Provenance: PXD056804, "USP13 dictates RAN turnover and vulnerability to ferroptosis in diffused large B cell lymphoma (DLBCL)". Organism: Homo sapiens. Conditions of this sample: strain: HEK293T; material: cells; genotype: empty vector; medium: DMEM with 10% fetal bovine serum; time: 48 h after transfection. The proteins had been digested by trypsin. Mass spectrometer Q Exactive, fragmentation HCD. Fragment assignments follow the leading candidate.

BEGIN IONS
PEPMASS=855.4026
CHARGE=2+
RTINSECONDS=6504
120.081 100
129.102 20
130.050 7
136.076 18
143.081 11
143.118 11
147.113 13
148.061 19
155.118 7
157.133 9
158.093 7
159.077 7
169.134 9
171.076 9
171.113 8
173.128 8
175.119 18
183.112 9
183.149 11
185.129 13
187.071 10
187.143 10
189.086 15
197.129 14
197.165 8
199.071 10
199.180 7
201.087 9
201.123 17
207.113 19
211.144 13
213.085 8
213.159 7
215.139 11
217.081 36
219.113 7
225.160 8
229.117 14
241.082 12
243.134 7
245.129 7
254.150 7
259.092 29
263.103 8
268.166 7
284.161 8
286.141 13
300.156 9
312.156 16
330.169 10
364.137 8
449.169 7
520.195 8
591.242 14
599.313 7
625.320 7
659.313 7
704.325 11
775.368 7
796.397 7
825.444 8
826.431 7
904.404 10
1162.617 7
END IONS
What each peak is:
* 120.08 = immonium F
* 130.05 = y1-18
* 143.08 = b2
* 148.06 = y1
* 259.09 = y2-18
* 300.16 = internal DAI
* 312.16 = internal LDT-18
* 330.17 = internal LDT
* 364.14 = y3
* 449.17 = internal AFDD
* 591.24 = b6
* 704.33 = b7
* 775.37 = b8
* 904.40 = b9
Proposed sequence: AAFDDAIAELDTLSEE
Conf.: 99%
Matched intensity: 33%; Bond coverage: 7 of 15; From protein: 14-3-3 protein epsilon (YWHAE, P62258); Protein positions: 197-212; Organism: Homo sapiens